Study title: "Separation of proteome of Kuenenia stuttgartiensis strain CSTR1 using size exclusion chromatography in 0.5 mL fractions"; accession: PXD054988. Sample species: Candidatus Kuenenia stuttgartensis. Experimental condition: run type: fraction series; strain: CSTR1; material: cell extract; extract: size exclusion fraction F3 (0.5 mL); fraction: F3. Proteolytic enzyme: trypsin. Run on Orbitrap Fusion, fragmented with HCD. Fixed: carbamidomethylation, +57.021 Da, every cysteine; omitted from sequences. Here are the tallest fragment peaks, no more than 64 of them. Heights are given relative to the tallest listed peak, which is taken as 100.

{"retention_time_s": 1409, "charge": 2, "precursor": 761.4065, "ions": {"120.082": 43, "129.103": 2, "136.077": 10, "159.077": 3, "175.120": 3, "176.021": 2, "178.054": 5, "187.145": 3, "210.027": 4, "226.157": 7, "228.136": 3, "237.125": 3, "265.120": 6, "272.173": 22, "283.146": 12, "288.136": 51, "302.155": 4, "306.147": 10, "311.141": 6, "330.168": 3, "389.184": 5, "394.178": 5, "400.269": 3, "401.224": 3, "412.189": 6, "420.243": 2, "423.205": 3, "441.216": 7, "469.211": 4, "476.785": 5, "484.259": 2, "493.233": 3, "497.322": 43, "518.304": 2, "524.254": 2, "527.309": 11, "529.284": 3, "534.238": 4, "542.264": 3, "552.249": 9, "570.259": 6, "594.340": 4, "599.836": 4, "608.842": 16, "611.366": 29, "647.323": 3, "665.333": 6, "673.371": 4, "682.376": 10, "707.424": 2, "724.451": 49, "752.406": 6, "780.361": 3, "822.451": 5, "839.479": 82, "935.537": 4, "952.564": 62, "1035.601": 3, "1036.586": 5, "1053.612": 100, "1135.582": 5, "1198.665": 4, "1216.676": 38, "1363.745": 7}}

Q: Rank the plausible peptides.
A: GTFYTIDLNPKPR (99%)

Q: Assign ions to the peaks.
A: 120.082 [F immonium] | 136.077 [Y immonium] | 159.077 [b2] | 175.120 [y1] | 226.157 [int. PK] | 228.136 [int. LN] | 237.125 [int. YT-CO] | 265.120 [int. YT] | 272.173 [y2] | 283.146 [int. FY-CO] | 288.136 [b3-H2O] | 306.147 [b3] | 311.141 [int. FY] | 330.168 [int. TID] | 394.178 [int. TFY-H2O] | 400.269 [y3] | 412.189 [int. TFY] | 420.243 [y7++] | 441.216 [a4] | 469.211 [b4] | 476.785 [y8++] | 493.233 [int. YTID] | 497.322 [y4] | 518.304 [y9-H2O++] | 527.309 [y9++] | 542.264 [a5] | 552.249 [b5-H2O] | 570.259 [b5] | 594.340 [y5-NH3] | 599.836 [y10-H2O++] | 608.842 [y10++] | 611.366 [y5] | 665.333 [b6-H2O] | 673.371 [y11-H2O++] | 682.376 [y11++] | 707.424 [y6-NH3] | 724.451 [y6] | 752.406 [precursor-H2O++] | 780.361 [b7-H2O] | 822.451 [y7-NH3] | 839.479 [y7] | 935.537 [y8-NH3] | 952.564 [y8] | 1035.601 [y9-H2O] | 1036.586 [y9-NH3] | 1053.612 [y9] | 1198.665 [y10-H2O] | 1216.676 [y10] | 1363.745 [y11]

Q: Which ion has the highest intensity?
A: mz=1053.612; ion=y9; description=the last 9 residues (TIDLNPKPR), charge 1+

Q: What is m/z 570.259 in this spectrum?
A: The ion b5 gives the peak at m/z 570.259; it corresponds to the first 5 residues (GTFYT), charge 1+.